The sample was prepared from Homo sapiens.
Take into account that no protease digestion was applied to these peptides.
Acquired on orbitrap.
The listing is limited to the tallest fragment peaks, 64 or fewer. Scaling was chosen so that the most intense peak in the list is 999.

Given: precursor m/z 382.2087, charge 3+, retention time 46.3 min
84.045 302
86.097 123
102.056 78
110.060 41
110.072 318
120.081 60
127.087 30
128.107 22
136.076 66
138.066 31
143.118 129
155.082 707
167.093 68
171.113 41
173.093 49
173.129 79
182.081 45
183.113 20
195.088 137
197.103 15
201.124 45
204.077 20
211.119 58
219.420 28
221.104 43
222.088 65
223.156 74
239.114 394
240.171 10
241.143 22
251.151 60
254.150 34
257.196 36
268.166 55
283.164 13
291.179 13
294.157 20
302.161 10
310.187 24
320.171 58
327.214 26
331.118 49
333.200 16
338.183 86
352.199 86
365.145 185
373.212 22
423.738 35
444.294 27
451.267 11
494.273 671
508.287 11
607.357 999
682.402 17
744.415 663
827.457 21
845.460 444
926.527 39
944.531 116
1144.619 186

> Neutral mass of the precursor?
Neutral mass: 1143.604 Da; formula: (m/z − 1.00728) × 3.

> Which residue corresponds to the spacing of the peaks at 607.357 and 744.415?
A gap of 137.058 fits histidine (H), residue mass 137.059.

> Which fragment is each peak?
y_1 (182.081), y_4 (494.273), y_5 (607.357), y_6 (744.415), y_7 (845.460), y_8 (944.531), y_9 2+ (508.287), y_7-H2O (827.457), y_8-H2O (926.527), b_8-H2O 2+ (423.738), a_1 (102.056), a_2 (173.093), int AV-CO (143.118), int AV (171.113), int VT-CO (173.129), int VT-H2O (183.113), int VT (201.124), int TH-CO (211.119), int TH-H2O (221.104), int HI-CO (223.156), int TH (239.114), int HI (251.151), int VTH-H2O (320.171), int IGR (327.214), int VTH (338.183), int THI (352.199), int VTHI (451.267), immonium E-H2O (84.045), immonium L/I (86.097), immonium H (110.072), immonium Y (136.076)

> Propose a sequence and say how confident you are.
EAVTHIGRVY (confidence 98%)

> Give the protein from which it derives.
Eukaryotic translation initiation factor 4E (EIF4E, P06730), residues 174 to 183.

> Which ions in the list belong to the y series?
y1, y4, y5, y6, y7, y8 and y9.

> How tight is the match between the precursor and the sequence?
By calculation the m/z is 382.2085, which means an error of +0.5 ppm.